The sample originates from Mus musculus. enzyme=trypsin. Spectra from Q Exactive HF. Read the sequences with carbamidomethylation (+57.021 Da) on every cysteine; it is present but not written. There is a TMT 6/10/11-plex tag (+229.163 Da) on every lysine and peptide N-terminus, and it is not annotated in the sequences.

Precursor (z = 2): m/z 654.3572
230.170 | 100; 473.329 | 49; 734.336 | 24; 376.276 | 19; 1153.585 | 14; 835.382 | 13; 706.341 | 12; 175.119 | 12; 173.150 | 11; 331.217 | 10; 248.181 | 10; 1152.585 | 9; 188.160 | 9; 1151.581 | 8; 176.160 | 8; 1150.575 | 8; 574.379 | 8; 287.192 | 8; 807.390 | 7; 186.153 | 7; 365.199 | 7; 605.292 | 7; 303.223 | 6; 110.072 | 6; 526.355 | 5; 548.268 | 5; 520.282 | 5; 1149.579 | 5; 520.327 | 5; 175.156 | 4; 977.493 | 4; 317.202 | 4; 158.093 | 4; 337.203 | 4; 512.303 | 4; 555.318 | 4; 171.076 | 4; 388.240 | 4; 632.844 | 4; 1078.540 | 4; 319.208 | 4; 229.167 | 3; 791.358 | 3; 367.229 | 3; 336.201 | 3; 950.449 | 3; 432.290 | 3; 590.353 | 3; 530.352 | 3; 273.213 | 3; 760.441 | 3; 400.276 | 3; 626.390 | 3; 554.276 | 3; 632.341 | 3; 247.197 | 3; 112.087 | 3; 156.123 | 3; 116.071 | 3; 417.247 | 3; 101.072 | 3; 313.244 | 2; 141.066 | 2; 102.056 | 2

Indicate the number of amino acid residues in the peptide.
A total of 8 residues.

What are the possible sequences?
TGCGETPK (prob. 99%)

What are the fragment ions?
* 102.056 = imm(E)
* 230.170 = whole tag
* 303.223 = a1
* 331.217 = b1
* 376.276 = y1
* 388.240 = b2
* 473.329 = y2
* 548.268 = b3
* 574.379 = y3
* 605.292 = b4
* 706.341 = a5
* 734.336 = b5
* 760.441 = y5
* 807.390 = a6
* 835.382 = b6
* 977.493 = y7

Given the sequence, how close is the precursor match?
Using the theoretical m/z of 654.3551, one obtains an error of +3.2 ppm.

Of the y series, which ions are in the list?
y1, y2, y3, y5 and y7.